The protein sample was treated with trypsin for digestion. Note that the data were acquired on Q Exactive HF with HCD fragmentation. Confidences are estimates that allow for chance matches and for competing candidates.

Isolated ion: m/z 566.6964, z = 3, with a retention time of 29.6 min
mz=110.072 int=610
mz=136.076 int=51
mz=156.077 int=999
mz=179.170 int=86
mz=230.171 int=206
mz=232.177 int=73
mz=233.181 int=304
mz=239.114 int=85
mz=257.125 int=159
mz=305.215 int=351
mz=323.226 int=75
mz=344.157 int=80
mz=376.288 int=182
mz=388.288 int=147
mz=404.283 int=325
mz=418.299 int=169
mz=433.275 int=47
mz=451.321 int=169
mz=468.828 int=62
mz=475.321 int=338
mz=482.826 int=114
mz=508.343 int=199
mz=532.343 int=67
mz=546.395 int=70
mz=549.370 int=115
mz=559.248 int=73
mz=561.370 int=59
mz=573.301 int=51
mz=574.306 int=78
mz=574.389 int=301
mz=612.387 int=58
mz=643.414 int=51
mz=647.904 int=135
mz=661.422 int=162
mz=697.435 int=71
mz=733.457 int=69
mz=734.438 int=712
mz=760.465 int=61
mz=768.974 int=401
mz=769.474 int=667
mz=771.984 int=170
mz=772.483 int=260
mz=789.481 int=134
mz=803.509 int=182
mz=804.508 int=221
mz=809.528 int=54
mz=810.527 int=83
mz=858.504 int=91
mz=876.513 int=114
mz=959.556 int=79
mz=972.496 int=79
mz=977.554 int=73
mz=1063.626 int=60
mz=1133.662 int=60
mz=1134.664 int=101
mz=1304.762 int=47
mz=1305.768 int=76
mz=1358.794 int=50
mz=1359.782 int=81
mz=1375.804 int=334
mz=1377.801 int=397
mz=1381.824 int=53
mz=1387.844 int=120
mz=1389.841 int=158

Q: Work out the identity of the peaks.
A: y1 = 451.321, y2 = 508.343, y4 = 734.438, y6 2+ = 612.387, y7 2+ = 647.904, b1 = 404.283, b2 = 475.321, b3 = 532.343, b4 2+ = 482.826, a1 = 376.288, internal-AGK(tmtpro) = 561.370, cleaved tag = 305.215

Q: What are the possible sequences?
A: (tmtpro)-VAGK(tmtpro)PEGK(tmtpro)
Certainty: 0.99
Competing matches: none in contention

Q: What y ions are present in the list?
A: y1, y2, y4, y6 and y7.

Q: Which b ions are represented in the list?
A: b1, b2, b3 and b4.

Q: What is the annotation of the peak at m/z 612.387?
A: Peak at m/z 612.387, assigned y6 2+: the last 6 residues (GKPEGK), charge 2+.